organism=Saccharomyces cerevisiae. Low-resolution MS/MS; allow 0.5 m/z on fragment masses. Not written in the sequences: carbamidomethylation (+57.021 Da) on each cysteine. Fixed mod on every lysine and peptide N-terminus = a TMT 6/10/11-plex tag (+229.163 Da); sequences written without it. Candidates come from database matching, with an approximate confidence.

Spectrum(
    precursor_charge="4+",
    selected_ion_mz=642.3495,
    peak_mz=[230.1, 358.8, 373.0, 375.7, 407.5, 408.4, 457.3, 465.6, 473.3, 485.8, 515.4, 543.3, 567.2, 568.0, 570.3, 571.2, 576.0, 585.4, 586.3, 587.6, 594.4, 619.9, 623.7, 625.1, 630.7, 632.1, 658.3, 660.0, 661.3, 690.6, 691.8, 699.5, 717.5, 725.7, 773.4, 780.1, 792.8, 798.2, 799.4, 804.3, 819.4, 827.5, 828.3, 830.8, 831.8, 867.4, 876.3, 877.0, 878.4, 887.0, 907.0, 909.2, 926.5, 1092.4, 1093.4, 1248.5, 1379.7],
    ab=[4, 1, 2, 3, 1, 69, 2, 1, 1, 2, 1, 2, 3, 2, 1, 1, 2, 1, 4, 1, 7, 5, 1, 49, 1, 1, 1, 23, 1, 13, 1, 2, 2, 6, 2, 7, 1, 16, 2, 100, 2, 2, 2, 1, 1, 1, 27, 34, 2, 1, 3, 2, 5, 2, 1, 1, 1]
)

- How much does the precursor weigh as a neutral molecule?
  Neutral mass: 2565.369 Da; formula: (m/z − 1.00728) × 4.

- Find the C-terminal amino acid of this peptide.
  R (arginine).

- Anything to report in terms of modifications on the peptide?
  The answer is no.

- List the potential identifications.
  1. YKYGYDMPCDVLAKR, 99%

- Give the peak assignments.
  408.4 = y5++, 594.4 = y8++, 660.0 = y9++, 717.5 = y10++, 909.2 = y13++, 725.7 = y14+++, 375.7 = b2++, 567.2 = b5++, 625.1 = b6++, 690.6 = b7++, 876.3 = b10++, 798.2 = b14+++

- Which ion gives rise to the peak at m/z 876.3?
  The peak at m/z 876.3 comes from b10++, that is, the first 10 residues (YKYGYDMPCD), charge 2+.

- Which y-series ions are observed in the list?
  y5, y8, y9, y10, y13 and y14.